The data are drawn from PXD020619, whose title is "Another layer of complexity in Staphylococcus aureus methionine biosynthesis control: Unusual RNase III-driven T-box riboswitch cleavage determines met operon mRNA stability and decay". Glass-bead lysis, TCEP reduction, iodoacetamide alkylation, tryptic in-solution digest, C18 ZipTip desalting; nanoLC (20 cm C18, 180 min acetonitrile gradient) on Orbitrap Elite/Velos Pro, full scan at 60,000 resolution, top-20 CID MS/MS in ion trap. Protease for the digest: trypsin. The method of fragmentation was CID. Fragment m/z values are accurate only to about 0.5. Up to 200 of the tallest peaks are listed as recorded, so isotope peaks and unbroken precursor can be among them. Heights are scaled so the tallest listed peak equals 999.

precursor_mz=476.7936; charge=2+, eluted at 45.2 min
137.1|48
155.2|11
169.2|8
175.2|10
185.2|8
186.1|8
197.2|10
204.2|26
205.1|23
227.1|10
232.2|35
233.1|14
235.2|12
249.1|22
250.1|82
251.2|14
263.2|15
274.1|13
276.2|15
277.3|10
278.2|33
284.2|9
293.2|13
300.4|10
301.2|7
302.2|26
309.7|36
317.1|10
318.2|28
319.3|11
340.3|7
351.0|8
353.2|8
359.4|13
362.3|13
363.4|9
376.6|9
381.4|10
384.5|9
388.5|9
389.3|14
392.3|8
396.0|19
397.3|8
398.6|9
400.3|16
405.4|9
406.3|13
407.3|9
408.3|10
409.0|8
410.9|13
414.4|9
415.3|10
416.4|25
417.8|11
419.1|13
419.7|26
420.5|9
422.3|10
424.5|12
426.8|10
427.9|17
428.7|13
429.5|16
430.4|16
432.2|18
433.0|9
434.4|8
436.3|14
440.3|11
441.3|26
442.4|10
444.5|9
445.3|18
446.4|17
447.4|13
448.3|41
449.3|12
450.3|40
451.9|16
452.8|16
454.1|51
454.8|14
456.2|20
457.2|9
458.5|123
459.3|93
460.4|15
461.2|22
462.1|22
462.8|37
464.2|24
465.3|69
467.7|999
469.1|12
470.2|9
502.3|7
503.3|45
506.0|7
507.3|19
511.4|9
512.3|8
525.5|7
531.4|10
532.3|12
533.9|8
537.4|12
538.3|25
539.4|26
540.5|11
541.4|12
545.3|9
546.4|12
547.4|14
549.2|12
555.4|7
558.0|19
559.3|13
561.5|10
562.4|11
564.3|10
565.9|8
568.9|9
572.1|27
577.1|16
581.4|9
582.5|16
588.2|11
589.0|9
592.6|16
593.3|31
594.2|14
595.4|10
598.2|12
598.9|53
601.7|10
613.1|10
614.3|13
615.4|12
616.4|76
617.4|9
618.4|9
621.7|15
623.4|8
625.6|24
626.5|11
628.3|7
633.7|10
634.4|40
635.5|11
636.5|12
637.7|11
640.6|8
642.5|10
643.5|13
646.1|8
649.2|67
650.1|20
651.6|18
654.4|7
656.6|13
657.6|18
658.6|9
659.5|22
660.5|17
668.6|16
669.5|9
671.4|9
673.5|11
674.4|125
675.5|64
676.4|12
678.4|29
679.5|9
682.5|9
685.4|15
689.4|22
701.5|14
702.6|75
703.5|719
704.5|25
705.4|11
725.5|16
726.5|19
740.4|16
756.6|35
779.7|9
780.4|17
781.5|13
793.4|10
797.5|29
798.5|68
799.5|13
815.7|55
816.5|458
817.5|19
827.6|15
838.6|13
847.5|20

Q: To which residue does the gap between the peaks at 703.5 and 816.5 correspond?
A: Spacing 113.0 -> leucine or isoleucine (L/I), residue mass 113.1.

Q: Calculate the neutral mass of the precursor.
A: 951.573 Da, where the mass equals 2 times (m/z − 1.00728).

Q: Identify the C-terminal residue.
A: Residue: lysine (K).

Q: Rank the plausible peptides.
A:
* K(+8.01)ISLSNFK(+8.01), secure, 99%

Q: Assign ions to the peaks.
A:
232.2: b2-H2O
250.1: b2
302.2: y2
416.4: y3
450.3: b4
467.7: parent-H2O 2+
503.3: y4
616.4: y5
617.4: y5 isotope
634.4: b6-NH3
635.5: b6-NH3 isotope
703.5: y6
704.5: y6 isotope
816.5: y7
817.5: y7 isotope

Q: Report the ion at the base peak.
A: Identity of m/z 467.7: parent-H2O 2+ - the whole peptide after loss of water.